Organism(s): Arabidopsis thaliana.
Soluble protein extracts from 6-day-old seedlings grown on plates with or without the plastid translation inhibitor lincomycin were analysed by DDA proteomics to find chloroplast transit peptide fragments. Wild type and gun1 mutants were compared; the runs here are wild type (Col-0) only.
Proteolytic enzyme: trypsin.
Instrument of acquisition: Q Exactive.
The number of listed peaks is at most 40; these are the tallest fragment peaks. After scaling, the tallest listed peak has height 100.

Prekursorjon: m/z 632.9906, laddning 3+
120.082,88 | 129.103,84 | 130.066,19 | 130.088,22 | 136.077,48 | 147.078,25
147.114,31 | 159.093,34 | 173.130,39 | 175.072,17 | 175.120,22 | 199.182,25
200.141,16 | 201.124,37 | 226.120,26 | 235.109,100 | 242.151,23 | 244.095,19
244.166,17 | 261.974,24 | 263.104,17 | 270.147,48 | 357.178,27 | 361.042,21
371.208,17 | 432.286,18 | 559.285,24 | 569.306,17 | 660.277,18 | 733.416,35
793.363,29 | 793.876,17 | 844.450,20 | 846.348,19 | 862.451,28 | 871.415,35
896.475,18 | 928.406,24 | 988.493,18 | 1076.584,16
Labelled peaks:
| m/z | ion |
|---|---|
| 120.08 | F immonium |
| 129.10 | y1-H2O |
| 130.09 | y1-NH3 |
| 147.11 | y1 |
| 235.11 | a2 |
| 263.10 | b2 |
| 432.29 | y4 |
| 733.42 | y7 |
| 844.45 | y8-H2O |
| 862.45 | y8 |
| 1076.58 | y10 |
Assignment: DFTDDKVTIETAEATLK
Assignment confidence: 90%
Calculated mass: 1895.9364 Da
Precursor error: +7.1 ppm
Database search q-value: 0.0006
Measured neutral mass: 1895.950 Da
Order not shown by the fragments: D1-F2, T3-V7, T8-I9, T11-E13, A14-L16